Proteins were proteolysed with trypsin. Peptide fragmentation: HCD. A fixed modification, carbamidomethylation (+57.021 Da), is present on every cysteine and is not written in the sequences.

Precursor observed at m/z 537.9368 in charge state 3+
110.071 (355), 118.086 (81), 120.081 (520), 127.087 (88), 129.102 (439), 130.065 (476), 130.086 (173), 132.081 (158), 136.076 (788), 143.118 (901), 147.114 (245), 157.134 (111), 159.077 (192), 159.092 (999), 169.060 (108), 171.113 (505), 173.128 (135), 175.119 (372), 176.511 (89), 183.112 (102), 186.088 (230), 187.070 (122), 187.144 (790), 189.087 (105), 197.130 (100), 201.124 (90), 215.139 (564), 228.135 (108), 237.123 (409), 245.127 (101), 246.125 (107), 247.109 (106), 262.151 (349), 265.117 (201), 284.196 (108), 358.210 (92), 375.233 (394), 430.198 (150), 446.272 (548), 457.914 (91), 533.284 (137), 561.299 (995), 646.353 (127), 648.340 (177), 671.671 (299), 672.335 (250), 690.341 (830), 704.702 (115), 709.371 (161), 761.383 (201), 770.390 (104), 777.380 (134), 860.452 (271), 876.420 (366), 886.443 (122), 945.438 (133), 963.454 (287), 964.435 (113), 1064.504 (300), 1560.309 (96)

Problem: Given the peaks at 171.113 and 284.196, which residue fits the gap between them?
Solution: Here the gap is 113.083, a match for leucine or isoleucine (L/I) with its residue mass of 113.084.

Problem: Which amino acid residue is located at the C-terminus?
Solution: Arginine [R].

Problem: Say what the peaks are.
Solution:
m/z 175.119: y1 +R
m/z 262.151: y2 +S
m/z 375.233: y3 +L
m/z 446.272: y4 +A
m/z 561.299: y5 +D
m/z 690.341: y6 +E
m/z 876.420: y7 +W
m/z 963.454: y8 +S
m/z 1064.504: y9 +T
m/z 171.113: b2 +GL
m/z 284.196: b3 +L
m/z 245.127: y2-NH3
m/z 358.210: y3-NH3
m/z 672.335: y6-H2O
m/z 430.198: y7-NH3++
m/z 945.438: y8-H2O
m/z 143.118: a2
m/z 159.077: int DA-CO
m/z 173.128: int LS-CO
m/z 183.112: int LS-H2O
m/z 187.070: int DA
m/z 187.144: int LT-CO
m/z 189.087: int TS
m/z 197.130: int LT-H2O
m/z 201.124: int LS
m/z 215.139: int LT
m/z 237.123: int TY-CO
m/z 247.109: int TY-H2O
m/z 265.117: int TY
m/z 136.076: Imm-Y
m/z 159.092: Imm-W

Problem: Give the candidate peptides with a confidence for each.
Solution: GLLTYTSWEDALSR (0.99)